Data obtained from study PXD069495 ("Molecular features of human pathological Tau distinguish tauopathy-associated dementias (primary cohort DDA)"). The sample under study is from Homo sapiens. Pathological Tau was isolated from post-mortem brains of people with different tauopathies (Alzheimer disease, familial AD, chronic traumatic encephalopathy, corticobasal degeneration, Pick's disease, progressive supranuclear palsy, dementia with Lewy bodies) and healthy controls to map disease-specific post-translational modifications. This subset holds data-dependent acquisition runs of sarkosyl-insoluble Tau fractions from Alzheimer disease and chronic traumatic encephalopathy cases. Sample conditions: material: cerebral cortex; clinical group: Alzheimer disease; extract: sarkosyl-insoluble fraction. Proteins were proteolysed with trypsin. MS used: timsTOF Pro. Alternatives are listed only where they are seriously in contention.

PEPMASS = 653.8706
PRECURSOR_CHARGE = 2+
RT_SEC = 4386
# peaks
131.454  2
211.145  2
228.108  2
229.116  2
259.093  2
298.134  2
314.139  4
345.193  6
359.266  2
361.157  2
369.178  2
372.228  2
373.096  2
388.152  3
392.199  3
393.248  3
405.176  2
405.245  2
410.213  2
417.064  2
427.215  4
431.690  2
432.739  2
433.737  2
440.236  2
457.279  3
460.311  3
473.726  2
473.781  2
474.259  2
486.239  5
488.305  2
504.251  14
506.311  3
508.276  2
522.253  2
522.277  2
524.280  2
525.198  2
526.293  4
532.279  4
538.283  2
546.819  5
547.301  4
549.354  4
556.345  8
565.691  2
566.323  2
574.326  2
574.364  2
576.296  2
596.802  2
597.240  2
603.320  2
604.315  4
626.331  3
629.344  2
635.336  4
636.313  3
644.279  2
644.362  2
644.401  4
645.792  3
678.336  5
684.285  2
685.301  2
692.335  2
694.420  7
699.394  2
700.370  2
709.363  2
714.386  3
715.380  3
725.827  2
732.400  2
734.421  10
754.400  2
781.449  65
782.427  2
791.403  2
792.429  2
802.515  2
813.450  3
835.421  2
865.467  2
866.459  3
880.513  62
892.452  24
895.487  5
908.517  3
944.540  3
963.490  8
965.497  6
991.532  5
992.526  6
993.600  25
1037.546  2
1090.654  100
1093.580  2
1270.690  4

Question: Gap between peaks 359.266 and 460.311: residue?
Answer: The gap amounts to 101.045; the matching residue is threonine (T) at residue mass 101.048.

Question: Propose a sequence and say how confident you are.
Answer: SEPLVSFSTVLK
Conf.: very strong, 99%

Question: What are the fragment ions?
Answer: 211.145 is PL internal | 314.139 is b3 | 359.266 is y3 | 427.215 is b4 | 460.311 is y4 | 488.305 is y9-H2O++ | 508.276 is b5-H2O | 526.293 is b5 | 694.420 is y6 | 781.449 is y7 | 880.513 is y8 | 993.600 is y9 | 1090.654 is y10

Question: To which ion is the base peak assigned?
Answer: The ion at m/z 1090.654 is y10, corresponding to the last 10 residues (PLVSFSTVLK), charge 1+.